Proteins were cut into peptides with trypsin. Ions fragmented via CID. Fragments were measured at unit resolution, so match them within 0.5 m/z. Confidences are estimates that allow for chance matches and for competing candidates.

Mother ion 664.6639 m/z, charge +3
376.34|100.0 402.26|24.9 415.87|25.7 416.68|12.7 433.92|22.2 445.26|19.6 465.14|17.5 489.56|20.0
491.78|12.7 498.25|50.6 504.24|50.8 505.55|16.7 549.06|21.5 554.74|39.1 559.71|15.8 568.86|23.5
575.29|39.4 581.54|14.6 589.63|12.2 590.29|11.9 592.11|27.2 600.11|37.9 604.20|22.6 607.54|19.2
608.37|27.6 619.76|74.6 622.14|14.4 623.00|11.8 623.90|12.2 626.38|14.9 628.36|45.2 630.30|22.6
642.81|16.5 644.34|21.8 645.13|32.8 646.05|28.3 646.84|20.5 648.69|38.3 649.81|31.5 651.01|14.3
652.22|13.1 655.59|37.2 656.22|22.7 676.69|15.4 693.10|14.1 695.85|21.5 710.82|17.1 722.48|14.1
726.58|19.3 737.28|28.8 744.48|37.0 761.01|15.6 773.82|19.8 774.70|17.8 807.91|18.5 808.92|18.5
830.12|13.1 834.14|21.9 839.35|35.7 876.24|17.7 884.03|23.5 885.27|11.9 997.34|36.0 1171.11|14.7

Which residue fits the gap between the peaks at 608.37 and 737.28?
Between the peaks lies a gap of 128.91, matching glutamate (E), for which the residue mass is 129.04.

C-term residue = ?
Lysine, K.

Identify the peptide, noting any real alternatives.
DTVEYEFIYEQAQK[TMT6plex] [0.99]

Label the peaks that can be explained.
y1 at 376.34; y2 at 504.24; y6^2 at 498.25; y8^2 at 628.36; y3 at 575.29; y7^2 at 554.74; b8 at 997.34; y11^2 at 839.35; b10^2 at 645.13; b6 at 737.28; b5 at 608.37; b4 at 445.26; b13^2 at 808.92; y9^2 at 693.10